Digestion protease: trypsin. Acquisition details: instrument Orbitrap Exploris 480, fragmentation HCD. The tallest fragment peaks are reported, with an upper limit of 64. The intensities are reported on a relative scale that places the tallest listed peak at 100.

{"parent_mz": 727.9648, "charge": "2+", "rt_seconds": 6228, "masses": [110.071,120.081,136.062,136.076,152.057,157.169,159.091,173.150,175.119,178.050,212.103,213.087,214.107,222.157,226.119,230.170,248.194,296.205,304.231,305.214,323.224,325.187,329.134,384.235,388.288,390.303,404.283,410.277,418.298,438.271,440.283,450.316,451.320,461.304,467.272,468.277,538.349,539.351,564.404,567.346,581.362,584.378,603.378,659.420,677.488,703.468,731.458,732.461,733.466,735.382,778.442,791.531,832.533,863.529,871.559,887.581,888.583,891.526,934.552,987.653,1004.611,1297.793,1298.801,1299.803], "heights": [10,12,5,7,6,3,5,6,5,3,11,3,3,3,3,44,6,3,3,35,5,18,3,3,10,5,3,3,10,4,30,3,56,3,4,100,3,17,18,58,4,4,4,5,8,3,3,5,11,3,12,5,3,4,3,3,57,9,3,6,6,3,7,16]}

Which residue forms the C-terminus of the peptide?
Residue: lysine (K).

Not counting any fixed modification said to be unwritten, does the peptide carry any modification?
Yes. The peptide carries the following: a TMTpro tag on the N-terminus and a TMTpro tag on K7.

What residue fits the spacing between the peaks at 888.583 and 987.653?
With a residue mass of 99.068, valine (V) matches the gap of 99.070.

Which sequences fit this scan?
(tmtpro)-YVPNLLK(tmtpro)
Assignment confidence: confident, 99%

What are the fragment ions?
136.08 immonium Y | 212.10 int(PN) | 305.21 cleaved tag | 325.19 int(PNL) | 438.27 int(PNLL) | 440.28 a1 | 451.32 y1 | 468.28 b1 | 539.35 a2 | 564.40 y2 | 567.35 b2 | 677.49 y3 | 778.44 b4 | 791.53 y4 | 863.53 a5 | 871.56 y5-NH3 | 888.58 y5 | 891.53 b5 | 987.65 y6 | 1004.61 b6

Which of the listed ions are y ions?
y1, y2, y3, y4, y5 and y6.